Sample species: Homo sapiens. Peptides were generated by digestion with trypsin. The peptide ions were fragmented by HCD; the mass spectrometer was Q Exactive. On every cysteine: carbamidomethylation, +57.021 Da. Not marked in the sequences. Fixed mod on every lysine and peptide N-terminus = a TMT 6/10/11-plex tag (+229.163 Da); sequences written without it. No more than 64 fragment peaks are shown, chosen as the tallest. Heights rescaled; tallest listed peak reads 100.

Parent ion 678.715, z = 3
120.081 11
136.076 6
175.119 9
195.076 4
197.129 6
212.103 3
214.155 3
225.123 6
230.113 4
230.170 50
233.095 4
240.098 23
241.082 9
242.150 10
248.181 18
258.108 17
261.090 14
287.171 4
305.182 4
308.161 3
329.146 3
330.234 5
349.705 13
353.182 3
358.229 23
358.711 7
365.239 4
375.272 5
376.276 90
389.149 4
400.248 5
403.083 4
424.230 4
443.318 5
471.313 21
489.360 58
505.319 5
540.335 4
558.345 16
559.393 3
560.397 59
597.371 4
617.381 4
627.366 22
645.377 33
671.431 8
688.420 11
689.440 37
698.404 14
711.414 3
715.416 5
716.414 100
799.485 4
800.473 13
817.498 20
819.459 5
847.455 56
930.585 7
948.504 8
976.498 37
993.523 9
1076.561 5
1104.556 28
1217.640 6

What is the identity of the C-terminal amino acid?
Lysine [K].

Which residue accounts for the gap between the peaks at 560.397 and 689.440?
With a residue mass of 129.043, glutamate (E) matches the gap of 129.043.

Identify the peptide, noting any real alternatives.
{"QISSAMEQLQEALK": "very high, 99%"}

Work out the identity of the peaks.
716.41 -> b5; 376.28 -> y1; 560.40 -> y3; 489.36 -> y2; 847.46 -> b6; 230.17 -> cleaved tag; 976.50 -> b7; 689.44 -> y4; 645.38 -> b4; 1104.56 -> b8; 358.23 -> b1; 240.10 -> internal EQ-H2O; 627.37 -> b4-H2O; 471.31 -> b2; 817.50 -> y5; 258.11 -> internal EQ; 558.35 -> b3; 261.09 -> internal ME; 698.40 -> b5-H2O; 800.47 -> y5-NH3; 688.42 -> a5; 242.15 -> internal QL; 671.43 -> y4-H2O; 948.50 -> a7; 930.59 -> y6; 1217.64 -> b9; 1076.56 -> a8; 330.23 -> a1; 819.46 -> a6; 443.32 -> a2; 400.25 -> y5-H2O²⁺; 617.38 -> a4; 389.15 -> internal MEQ; 799.49 -> y5-H2O; 233.10 -> internal ME-CO; 540.34 -> b3-H2O; 230.11 -> internal EQ-CO; 329.15 -> internal QEA; 214.16 -> internal QL-CO

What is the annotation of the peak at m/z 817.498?
Assignment for m/z 817.498: y5, i.e. the last 5 residues (QEALK), charge 1+.

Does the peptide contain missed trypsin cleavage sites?
There are none.

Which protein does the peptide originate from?
Tetratricopeptide repeat protein 7A (TTC7A, Q9ULT0), residues 547 to 560.